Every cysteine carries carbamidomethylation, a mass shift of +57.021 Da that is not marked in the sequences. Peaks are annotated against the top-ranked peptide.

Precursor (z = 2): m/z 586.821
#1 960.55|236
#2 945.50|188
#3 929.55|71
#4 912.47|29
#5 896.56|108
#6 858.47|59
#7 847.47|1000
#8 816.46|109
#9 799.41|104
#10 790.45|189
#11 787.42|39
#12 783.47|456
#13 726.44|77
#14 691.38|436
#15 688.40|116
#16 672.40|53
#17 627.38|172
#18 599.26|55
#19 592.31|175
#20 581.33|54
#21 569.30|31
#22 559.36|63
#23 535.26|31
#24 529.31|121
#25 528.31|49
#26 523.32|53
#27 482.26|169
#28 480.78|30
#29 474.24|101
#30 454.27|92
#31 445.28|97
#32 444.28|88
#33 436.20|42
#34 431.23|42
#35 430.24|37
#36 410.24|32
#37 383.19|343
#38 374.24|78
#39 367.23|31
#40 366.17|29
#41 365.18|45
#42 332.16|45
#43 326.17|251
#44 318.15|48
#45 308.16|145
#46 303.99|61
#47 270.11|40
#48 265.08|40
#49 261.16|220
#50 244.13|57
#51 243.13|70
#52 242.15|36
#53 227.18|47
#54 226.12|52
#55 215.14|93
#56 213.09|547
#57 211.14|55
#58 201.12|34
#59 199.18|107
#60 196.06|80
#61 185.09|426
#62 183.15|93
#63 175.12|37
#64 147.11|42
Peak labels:
mz,ion
147.11,y1
261.16,y2
374.24,y3
445.28,y4
592.31,y5
691.38,y6
790.45,y7
847.47,y8
960.55,y9
480.78,y9++
529.31,y10++
213.09,b2
326.17,b3
383.19,b4
482.26,b5
581.33,b6
244.13,y2-NH3
528.31,y5-CH4SO
627.38,y6-CH4SO
783.47,y8-CH4SO
896.56,y9-CH4SO
308.16,b3-H2O
365.18,b4-H2O
185.09,a2
454.27,a5
183.15,int(PL-CO)
211.14,int(PL)
318.15,int(VM(ox)A)
332.16,int(M(ox)AI)
367.23,int(PLGV)
431.23,int(VM(ox)AI)
Proposed sequence: DPLGVVM(ox)AINK
Conf.: high, 99%
Could also be: none in contention
Modified residues: oxidation on M7
Chemical formula: C51H89N13O16S
Backbone bonds with an ion: 10 of 10
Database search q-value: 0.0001
Protein match: Phosphodiesterase (pde6c, Q6P4P8)
Protein positions: 185-195
Order not fixed by the main ion series: none

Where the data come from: The sample comes from Danio rerio. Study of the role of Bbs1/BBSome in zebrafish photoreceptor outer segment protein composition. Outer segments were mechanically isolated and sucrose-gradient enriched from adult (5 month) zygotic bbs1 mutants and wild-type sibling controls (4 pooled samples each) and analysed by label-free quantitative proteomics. Sample details: material: photoreceptor outer segments (retina); genotype: bbs1 knockout; time: adult, 5 months; extract: sucrose gradient enriched outer segments. Digestion of the proteins employed trypsin. Precursors were fragmented using HCD; instrument: Q Exactive HF.